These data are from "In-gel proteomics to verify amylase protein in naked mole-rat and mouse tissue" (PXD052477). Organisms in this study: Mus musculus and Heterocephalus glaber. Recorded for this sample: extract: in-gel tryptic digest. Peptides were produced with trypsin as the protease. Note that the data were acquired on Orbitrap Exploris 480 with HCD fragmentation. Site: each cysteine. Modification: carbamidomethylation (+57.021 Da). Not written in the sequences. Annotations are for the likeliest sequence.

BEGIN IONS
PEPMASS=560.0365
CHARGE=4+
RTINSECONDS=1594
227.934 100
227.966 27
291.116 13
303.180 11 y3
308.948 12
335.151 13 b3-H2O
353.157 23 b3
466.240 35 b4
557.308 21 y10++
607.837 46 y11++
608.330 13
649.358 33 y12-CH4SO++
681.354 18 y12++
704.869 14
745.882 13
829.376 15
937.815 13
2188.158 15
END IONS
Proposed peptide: SQHLPGQQM[Oxidation]TLRIEGNQGAR
Confidence in the match: 90%
Runners-up: nothing close
Mods: oxidation on M9
Formula: C91H153N33O31S
Calculated mass: 2236.1131 Da
Cleavages seen: 6 of 19
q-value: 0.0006